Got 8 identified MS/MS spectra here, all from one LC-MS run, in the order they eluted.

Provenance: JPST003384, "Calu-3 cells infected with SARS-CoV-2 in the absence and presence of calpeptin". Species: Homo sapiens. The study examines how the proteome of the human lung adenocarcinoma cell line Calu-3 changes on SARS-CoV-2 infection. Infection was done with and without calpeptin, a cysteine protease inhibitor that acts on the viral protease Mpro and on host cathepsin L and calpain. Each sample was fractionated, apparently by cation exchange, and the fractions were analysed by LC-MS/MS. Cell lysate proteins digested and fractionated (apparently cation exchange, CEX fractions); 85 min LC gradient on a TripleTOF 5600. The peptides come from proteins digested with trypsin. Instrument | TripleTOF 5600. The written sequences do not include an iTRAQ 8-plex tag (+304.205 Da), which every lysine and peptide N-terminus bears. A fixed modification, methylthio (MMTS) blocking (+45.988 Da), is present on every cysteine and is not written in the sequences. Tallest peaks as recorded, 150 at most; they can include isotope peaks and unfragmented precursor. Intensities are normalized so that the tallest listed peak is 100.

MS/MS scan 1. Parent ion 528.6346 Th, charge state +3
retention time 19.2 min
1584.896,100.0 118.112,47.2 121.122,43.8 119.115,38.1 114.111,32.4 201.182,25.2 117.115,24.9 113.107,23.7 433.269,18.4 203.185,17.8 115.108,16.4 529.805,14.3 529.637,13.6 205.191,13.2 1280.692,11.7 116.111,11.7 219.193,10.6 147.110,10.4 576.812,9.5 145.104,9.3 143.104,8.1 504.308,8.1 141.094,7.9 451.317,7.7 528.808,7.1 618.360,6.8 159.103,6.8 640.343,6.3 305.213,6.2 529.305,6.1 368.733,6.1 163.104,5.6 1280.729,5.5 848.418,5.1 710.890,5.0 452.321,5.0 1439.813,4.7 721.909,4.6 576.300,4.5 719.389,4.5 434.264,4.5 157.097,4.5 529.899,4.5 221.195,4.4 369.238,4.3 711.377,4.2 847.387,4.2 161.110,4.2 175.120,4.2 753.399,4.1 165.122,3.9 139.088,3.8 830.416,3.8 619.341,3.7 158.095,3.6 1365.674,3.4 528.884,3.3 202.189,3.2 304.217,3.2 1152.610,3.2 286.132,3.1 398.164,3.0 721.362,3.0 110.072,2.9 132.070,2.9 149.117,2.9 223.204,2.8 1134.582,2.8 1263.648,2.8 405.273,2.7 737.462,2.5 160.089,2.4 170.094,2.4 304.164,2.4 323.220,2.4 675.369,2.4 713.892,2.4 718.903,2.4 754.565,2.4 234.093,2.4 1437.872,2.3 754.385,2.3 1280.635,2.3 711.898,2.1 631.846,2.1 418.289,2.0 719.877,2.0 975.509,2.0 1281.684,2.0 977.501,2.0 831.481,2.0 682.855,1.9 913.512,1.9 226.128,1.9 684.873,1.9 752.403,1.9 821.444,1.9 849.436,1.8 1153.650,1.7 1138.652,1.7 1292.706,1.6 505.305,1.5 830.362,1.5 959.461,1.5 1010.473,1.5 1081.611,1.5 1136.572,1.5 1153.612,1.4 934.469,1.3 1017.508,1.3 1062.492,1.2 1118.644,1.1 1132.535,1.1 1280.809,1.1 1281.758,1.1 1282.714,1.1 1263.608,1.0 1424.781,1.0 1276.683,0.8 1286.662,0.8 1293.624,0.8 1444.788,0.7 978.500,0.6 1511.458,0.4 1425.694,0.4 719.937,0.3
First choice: QANTEERK (prob. 0.90)
Explained peaks: 113.107 (tag reporter), 114.111 (tag reporter), 115.108 (tag reporter), 116.111 (tag reporter), 117.115 (tag reporter), 118.112 (tag reporter), 119.115 (tag reporter), 121.122 (tag reporter), 304.217 (y(2)++), 305.213 (tag ion), 368.733 (y(3)++), 369.238 (y(3)++ isotope), 405.273 (a(1)+), 433.269 (b(1)+), 451.317 (y(1)+), 452.321 (y(1)+ isotope), 504.308 (b(2)+), 618.360 (b(3)+), 719.389 (b(4)+), 830.416 (b(5)-H2O+), 959.461 (b(6)-H2O+), 977.501 (b(6)+), 978.500 (b(6)+ isotope), 1134.582 (y(7)-NH3+)

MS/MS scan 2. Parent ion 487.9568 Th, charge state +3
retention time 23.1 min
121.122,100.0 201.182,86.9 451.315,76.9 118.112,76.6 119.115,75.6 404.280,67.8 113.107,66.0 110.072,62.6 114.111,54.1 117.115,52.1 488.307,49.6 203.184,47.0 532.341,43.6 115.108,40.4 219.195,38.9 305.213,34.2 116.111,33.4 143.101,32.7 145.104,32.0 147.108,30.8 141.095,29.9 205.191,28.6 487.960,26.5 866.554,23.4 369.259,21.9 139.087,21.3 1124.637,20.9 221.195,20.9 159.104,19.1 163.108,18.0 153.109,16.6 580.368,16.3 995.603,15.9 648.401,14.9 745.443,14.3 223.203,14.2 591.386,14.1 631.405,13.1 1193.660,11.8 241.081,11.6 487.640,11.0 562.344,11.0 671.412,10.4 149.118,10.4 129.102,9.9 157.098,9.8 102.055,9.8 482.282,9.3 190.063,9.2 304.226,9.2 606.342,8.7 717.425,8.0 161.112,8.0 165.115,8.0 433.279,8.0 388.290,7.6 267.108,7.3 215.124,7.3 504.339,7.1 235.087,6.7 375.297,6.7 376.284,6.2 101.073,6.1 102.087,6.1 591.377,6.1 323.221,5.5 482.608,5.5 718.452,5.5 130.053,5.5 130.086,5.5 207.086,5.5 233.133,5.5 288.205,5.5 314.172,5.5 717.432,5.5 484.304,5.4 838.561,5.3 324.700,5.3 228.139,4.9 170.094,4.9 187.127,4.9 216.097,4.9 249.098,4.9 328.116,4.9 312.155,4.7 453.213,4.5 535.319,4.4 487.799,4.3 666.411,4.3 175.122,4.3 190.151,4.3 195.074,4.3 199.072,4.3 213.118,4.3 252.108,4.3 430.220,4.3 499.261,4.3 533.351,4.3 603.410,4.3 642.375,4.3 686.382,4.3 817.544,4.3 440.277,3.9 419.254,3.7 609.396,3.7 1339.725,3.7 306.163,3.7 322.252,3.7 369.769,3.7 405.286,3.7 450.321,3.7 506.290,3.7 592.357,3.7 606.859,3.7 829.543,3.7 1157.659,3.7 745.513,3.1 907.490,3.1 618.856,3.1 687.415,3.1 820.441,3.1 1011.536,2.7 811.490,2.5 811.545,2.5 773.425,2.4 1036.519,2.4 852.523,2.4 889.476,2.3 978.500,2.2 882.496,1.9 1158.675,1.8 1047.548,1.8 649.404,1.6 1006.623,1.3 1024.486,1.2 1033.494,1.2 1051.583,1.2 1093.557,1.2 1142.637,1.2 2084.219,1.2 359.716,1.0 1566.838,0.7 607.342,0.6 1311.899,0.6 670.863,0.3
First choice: VQVNHEK (prob. 0.99)
Explained peaks: 102.055 (Imm-E), 110.072 (Imm-H), 113.107 (tag reporter), 114.111 (tag reporter), 115.108 (tag reporter), 116.111 (tag reporter), 117.115 (tag reporter), 118.112 (tag reporter), 119.115 (tag reporter), 121.122 (tag reporter), 305.213 (tag ion), 376.284 (a(1)+), 404.280 (b(1)+), 405.286 (b(1)+ isotope), 451.315 (y(1)+), 482.282 (precursor-NH3+++), 487.960 (precursor+++), 504.339 (a(2)+), 532.341 (b(2)+), 562.344 (y(2)-H2O+), 580.368 (y(2)+), 603.410 (a(3)+), 631.405 (b(3)+), 717.425 (y(3)+), 745.443 (b(4)+), 882.496 (b(5)+), 1011.536 (b(6)+)

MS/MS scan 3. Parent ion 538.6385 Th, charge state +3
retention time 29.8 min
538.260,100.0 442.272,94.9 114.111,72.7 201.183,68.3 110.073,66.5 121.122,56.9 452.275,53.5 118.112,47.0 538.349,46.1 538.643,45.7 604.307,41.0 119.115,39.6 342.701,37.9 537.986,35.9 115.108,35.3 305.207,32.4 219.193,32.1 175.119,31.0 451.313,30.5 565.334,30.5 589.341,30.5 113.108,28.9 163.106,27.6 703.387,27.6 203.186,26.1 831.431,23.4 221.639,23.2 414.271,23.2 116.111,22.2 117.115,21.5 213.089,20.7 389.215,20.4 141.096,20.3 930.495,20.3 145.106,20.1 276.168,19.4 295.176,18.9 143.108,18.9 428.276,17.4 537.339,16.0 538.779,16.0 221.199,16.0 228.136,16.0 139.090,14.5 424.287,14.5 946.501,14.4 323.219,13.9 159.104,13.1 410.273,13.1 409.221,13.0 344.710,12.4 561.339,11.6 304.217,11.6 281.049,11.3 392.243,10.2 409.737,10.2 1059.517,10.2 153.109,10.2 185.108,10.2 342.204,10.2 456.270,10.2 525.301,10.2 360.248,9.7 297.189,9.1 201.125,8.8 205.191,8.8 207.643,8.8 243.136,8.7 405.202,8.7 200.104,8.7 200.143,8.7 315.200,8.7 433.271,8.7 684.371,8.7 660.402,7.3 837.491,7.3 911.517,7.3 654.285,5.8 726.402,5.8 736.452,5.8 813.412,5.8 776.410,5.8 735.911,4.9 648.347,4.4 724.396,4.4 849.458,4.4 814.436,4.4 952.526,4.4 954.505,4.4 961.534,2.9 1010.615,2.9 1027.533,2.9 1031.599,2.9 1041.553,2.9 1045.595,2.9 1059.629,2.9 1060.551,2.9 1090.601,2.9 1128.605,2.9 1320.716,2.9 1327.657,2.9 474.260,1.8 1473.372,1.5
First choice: HIEVQVAQETR (prob. 0.99)
Explained peaks: 110.073 (Imm-H), 113.108 (tag reporter), 114.111 (tag reporter), 115.108 (tag reporter), 116.111 (tag reporter), 117.115 (tag reporter), 118.112 (tag reporter), 119.115 (tag reporter), 121.122 (tag reporter), 175.119 (y(1)+), 221.639 (b(1)++), 276.168 (y(2)+), 342.204 (int. IEV), 342.701 (b(3)++), 392.243 (b(4)++), 405.202 (y(3)+), 414.271 (a(1)+), 442.272 (b(1)+), 456.270 (b(5)++), 604.307 (y(5)+), 703.387 (y(6)+), 813.412 (y(7)-H2O+), 831.431 (y(7)+), 911.517 (b(5)+), 930.495 (y(8)+), 1010.615 (b(6)+), 1041.553 (y(9)-H2O+), 1320.716 (b(9)-H2O+)

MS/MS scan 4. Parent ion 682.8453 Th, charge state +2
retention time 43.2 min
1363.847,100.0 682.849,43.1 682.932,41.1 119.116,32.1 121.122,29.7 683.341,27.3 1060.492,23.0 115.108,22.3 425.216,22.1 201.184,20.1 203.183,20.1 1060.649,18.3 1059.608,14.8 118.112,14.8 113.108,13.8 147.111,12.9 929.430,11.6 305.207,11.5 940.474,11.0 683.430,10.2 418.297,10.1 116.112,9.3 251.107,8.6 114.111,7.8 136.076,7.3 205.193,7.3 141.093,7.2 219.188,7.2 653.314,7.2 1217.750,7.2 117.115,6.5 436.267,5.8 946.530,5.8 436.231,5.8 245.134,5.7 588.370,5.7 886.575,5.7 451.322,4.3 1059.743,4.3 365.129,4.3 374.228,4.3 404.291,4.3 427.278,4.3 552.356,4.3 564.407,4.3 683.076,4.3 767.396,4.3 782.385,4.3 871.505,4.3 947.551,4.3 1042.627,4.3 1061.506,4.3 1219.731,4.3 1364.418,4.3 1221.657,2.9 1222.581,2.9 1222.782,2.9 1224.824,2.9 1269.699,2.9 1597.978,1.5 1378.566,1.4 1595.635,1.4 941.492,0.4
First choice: MFEIDYSR (prob. 0.90)
Explained peaks: 113.108 (tag reporter), 114.111 (tag reporter), 115.108 (tag reporter), 116.112 (tag reporter), 117.115 (tag reporter), 118.112 (tag reporter), 119.116 (tag reporter), 121.122 (tag reporter), 136.076 (Imm-Y), 425.216 (y(3)+), 653.314 (y(5)+), 682.849 (precursor++), 929.430 (y(7)+), 940.474 (b(5)+)

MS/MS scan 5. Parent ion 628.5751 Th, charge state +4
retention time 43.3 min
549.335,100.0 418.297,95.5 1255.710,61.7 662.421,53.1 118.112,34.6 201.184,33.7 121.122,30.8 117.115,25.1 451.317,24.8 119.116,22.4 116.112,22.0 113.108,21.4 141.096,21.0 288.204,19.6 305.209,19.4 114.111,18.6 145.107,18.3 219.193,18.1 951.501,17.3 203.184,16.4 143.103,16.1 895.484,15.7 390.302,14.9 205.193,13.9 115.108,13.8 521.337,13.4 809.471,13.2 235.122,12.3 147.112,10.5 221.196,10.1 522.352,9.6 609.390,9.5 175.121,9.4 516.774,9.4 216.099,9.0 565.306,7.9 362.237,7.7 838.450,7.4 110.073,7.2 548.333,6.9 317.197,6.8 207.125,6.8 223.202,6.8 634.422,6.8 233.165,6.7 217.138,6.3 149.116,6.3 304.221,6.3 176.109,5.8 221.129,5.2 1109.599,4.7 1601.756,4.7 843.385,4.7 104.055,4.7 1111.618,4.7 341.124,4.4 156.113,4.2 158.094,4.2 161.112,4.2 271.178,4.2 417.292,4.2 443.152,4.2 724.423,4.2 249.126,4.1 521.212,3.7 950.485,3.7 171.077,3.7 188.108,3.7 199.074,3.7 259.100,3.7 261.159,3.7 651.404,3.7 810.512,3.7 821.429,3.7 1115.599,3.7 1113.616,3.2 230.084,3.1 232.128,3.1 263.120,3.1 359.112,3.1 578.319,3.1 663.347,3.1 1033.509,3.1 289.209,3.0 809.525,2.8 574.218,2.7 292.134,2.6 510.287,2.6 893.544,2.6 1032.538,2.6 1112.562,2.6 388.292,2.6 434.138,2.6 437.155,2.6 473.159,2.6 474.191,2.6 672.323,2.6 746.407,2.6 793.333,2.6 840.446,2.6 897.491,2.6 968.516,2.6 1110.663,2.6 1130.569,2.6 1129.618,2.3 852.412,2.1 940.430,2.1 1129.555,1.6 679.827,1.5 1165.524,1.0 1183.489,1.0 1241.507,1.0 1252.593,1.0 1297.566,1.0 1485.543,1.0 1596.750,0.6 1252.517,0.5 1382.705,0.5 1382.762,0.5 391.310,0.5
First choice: IMLFTNEDNPHGNDSAK (prob. 0.99)
Explained peaks: 104.055 (Imm-M), 110.073 (Imm-H), 113.108 (tag reporter), 114.111 (tag reporter), 115.108 (tag reporter), 116.112 (tag reporter), 117.115 (tag reporter), 118.112 (tag reporter), 119.116 (tag reporter), 121.122 (tag reporter), 216.099 (int. TN), 221.129 (int. FT-CO), 233.165 (int. LF-CO), 249.126 (int. FT), 261.159 (int. LF), 390.302 (a(1)+), 418.297 (b(1)+), 451.317 (y(1)+), 473.159 (int. NEDN), 516.774 (y(7)++), 521.212 (int. PHGND), 521.337 (a(2)+), 522.352 (y(2)+), 549.335 (b(2)+), 565.306 (y(8)++), 609.390 (y(3)+), 634.422 (a(3)+), 662.421 (b(3)+), 679.827 (y(10)++), 724.423 (y(4)+), 821.429 (y(5)-NH3+), 838.450 (y(5)+), 843.385 (y(13)-NH3++), 895.484 (y(6)+), 1032.538 (y(7)+), 1112.562 (y(8)-NH3+), 1382.705 (b(9)+), 1601.756 (y(12)+)

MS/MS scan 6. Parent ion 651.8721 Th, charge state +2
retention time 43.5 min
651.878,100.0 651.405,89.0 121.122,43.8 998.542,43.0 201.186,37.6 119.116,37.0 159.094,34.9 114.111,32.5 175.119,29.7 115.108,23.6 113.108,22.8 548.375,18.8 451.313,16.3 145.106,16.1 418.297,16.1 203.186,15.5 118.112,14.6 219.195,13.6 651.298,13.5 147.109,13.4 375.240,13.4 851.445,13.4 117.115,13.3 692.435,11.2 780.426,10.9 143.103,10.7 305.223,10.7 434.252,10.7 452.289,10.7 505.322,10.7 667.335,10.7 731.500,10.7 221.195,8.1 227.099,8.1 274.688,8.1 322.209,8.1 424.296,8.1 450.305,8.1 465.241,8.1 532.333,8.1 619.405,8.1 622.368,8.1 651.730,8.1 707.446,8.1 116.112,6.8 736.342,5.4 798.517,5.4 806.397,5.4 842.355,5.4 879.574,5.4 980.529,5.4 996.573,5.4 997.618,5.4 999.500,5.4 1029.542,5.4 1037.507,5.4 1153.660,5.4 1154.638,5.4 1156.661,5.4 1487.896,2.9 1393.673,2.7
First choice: FAIYETVR (prob. 0.90)
Explained peaks: 113.108 (tag reporter), 114.111 (tag reporter), 115.108 (tag reporter), 116.112 (tag reporter), 117.115 (tag reporter), 118.112 (tag reporter), 119.116 (tag reporter), 121.122 (tag reporter), 175.119 (y(1)+), 375.240 (y(3)+), 452.289 (b(1)+), 667.335 (y(5)+), 780.426 (y(6)+), 1029.542 (b(6)+)

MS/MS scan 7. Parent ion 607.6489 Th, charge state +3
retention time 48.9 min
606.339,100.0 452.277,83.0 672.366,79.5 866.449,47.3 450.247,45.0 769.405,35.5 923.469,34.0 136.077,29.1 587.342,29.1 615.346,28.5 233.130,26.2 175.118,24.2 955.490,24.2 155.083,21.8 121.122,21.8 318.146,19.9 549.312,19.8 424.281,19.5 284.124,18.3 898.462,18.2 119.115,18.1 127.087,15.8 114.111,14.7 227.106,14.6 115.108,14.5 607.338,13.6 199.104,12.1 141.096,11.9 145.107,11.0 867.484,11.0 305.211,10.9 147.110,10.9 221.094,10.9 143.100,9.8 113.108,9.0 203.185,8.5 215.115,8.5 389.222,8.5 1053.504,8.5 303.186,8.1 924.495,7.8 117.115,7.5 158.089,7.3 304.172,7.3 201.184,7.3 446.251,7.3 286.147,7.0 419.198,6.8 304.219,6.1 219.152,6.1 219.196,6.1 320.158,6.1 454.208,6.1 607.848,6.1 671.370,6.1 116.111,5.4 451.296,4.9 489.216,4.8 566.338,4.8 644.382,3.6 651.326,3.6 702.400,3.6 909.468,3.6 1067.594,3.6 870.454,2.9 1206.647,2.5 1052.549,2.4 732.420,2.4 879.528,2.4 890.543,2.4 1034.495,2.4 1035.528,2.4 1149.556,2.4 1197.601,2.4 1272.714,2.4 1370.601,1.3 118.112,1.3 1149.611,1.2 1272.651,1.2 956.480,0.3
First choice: FYGPEGPYGVFAGR (prob. 0.99)
Explained peaks: 113.108 (tag reporter), 114.111 (tag reporter), 115.108 (tag reporter), 116.111 (tag reporter), 117.115 (tag reporter), 118.112 (tag reporter), 119.115 (tag reporter), 121.122 (tag reporter), 127.087 (int. GP-CO), 136.077 (Imm-Y), 155.083 (int. GP), 175.118 (y(1)+), 215.115 (y(2)-NH3+), 284.124 (int. GPE), 286.147 (y(3)-NH3+), 305.211 (tag ion), 318.146 (int. YGP), 320.158 (int. YGV), 424.281 (a(1)+), 450.247 (y(4)+), 452.277 (b(1)+), 549.312 (y(5)+), 587.342 (a(2)+), 615.346 (b(2)+), 644.382 (a(3)+), 672.366 (b(3)+), 769.405 (b(4)+), 866.449 (y(8)+), 898.462 (b(5)+), 923.469 (y(9)+), 955.490 (b(6)+), 1034.495 (y(10)-H2O+), 1052.549 (b(7)+), 1149.556 (y(11)+), 1197.601 (b(8)-H2O+)

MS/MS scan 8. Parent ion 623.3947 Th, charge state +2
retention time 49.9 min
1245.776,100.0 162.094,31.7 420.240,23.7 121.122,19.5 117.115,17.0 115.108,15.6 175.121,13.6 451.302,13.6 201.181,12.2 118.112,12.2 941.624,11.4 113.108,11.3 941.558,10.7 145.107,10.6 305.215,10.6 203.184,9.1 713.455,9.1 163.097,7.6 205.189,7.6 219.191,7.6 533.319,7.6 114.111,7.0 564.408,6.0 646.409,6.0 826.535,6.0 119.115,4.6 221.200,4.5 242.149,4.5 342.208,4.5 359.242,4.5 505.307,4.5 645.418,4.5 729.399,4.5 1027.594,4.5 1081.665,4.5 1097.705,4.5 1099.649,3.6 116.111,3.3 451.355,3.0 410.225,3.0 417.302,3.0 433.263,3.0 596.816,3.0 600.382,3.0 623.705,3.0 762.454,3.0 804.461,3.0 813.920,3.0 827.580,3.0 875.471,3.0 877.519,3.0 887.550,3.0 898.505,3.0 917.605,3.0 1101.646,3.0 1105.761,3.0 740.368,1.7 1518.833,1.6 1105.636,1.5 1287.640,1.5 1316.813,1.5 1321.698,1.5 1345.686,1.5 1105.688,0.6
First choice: DLLLQALR (prob. 0.98)
Explained peaks: 113.108 (tag reporter), 114.111 (tag reporter), 115.108 (tag reporter), 116.111 (tag reporter), 117.115 (tag reporter), 118.112 (tag reporter), 119.115 (tag reporter), 121.122 (tag reporter), 175.121 (y(1)+), 305.215 (tag ion), 342.208 (y(3)-NH3+), 359.242 (y(3)+), 420.240 (b(1)+), 533.319 (b(2)+), 600.382 (y(5)+), 646.409 (b(3)+), 713.455 (y(6)+), 826.535 (y(7)+), 887.550 (b(5)+), 941.558 (b(6)-NH3+), 1245.776 (precursor+)